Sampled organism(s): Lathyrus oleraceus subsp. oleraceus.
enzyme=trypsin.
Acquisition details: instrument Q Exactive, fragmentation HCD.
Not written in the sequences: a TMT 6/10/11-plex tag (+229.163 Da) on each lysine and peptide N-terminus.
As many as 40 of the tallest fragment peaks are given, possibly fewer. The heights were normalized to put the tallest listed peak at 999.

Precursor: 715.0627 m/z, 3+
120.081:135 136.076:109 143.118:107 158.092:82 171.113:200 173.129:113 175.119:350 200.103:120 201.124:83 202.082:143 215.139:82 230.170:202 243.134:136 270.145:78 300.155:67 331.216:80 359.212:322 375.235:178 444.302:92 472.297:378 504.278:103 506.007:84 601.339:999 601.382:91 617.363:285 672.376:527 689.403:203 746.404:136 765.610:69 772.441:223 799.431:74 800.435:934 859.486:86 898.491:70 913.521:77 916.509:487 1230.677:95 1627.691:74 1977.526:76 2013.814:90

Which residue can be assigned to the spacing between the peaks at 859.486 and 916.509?
Observed 57.023, residue mass 57.021, matched to glycine (G).

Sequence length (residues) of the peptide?
17 residues.

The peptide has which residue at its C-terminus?
Arginine [R].

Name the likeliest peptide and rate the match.
ELEAQISNLGLELESLR
Assignment confidence: 0.99
Other possibilities: n/a

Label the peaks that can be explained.
143.118 is int(LG-CO), 158.092 is y1-NH3, 171.113 is int(LG), 173.129 is int(IS-CO), 175.119 is y1, 200.103 is int(AQ), 201.124 is int(IS), 202.082 is int(SN), 215.139 is int(LE-CO), 230.170 is cleaved tag, 243.134 is int(LE), 300.155 is int(GLE), 331.216 is a1, 359.212 is b1, 375.235 is y3, 444.302 is a2, 472.297 is b2, 504.278 is y4, 601.339 is b3, 617.363 is y5, 672.376 is b4, 746.404 is y6, 772.441 is a5, 800.435 is b5, 859.486 is y7, 898.491 is y8-H2O, 913.521 is b6, 916.509 is y8, 1230.677 is y11

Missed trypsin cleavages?
There are none.

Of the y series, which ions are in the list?
y1, y3, y4, y5, y6, y7, y8 and y11.

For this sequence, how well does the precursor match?
m/z (calc) = 715.0651; error = -3.4 ppm.